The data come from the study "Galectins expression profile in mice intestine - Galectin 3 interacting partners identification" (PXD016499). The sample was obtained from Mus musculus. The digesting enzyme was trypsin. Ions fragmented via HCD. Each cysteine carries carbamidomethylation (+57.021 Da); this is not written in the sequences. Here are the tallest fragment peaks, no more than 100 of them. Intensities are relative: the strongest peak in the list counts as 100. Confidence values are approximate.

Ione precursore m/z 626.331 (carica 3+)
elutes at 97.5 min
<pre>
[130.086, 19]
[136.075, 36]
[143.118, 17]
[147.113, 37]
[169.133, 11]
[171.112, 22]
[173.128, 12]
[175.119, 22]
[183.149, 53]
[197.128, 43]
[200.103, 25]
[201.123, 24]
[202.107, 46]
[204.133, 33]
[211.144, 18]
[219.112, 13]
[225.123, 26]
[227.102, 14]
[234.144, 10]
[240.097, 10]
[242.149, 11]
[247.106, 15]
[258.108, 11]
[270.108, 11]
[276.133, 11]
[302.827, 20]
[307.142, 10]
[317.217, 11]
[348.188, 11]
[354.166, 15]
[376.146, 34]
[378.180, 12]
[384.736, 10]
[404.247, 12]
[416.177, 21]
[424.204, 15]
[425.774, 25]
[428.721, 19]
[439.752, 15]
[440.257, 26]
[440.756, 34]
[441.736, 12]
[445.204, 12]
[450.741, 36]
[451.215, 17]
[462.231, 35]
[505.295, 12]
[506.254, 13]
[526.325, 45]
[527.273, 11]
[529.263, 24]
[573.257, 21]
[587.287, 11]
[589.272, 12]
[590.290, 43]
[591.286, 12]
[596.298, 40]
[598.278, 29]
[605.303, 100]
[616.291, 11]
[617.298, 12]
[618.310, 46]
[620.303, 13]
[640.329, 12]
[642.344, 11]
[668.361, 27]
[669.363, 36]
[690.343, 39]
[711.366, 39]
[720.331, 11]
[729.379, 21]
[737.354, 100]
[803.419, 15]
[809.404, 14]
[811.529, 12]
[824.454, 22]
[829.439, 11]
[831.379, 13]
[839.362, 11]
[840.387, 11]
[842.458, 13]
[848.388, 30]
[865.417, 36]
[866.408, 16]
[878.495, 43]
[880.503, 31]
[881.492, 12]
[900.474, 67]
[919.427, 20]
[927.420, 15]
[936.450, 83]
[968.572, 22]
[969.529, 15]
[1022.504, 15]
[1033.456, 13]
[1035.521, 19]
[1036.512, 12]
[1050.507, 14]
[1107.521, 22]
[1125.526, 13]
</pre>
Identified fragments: 130.086 is y1-NH3, 147.113 is y1, 234.144 is y2, 270.108 is b3-H2O, 348.188 is y3, 416.177 is b4, 424.204 is y7-H2O^2+, 445.204 is y4-NH3, 462.231 is y4, 529.263 is b5, 573.257 is y5-NH3, 590.290 is y5, 642.344 is b6, 711.366 is b7-H2O, 720.331 is y6-NH3, 729.379 is b7, 737.354 is y6, 824.454 is b8-H2O, 842.458 is b8, 848.388 is y7-NH3, 865.417 is y7, 919.427 is y8-NH3, 936.450 is y8, 1035.521 is y9
Matches: {"ASEQILSLVAQFQNNSK": "99%"}
Mods: none; Bond coverage: 13 of 16; Protein: Malonyl-CoA decarboxylase, mitochondrial (Mlycd, Q99J39); Location: 475-491; Species: Mus musculus; Order taken from the database: A1-Q4